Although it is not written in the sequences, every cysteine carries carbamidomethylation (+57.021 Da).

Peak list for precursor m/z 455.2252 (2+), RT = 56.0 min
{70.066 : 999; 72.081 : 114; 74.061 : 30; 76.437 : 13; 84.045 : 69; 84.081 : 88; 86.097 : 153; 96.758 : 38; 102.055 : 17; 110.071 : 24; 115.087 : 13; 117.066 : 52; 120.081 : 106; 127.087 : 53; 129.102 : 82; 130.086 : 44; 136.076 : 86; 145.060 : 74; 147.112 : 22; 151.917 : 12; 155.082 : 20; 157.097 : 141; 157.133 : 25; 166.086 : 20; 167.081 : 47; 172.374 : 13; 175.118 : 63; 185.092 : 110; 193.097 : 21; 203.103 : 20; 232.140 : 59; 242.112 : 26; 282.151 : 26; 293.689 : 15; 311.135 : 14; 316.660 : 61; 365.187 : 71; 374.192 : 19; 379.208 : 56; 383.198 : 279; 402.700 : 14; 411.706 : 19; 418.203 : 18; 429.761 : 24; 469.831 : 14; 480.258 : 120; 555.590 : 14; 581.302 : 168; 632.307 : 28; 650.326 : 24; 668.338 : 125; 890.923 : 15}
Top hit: SGPSTTFGR (prob. 0.99)
Molecular formula: C38H60N12O14; Explained intensity: 70%; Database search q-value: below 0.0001; Protein match: NADH-ubiquinone oxidoreductase chain 6 (nad6, Q1AGX1); Residues: 125-133; Precursor neutral mass: 908.436 Da; Order taken from the database: none
Matched peaks: 70.066 is imm P; 74.061 is imm T; 117.066 is a2; 120.081 is imm F; 127.087 is GP-CO internal; 145.060 is b2; 155.082 is GP internal; 157.097 is PS-CO internal; 167.081 is PS-H2O internal; 175.118 is y1; 185.092 is PS internal; 203.103 is TT internal; 232.140 is y2; 242.112 is b3; 282.151 is y5-H2O²⁺; 311.135 is b4-H2O; 374.192 is y7-H2O²⁺; 379.208 is y3; 383.198 is y7²⁺; 402.700 is y8-H2O²⁺; 411.706 is y8²⁺; 480.258 is y4; 581.302 is y5; 650.326 is y6-H2O; 668.338 is y6

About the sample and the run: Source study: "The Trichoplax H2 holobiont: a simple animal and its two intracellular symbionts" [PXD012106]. The sample analysed here came from Trichoplax sp. H2. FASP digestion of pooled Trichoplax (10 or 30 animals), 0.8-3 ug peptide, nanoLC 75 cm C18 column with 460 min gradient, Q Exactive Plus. Recorded for this sample: material: whole animals. The proteins underwent trypsin digestion. Tandem mass spectra were obtained by HCD.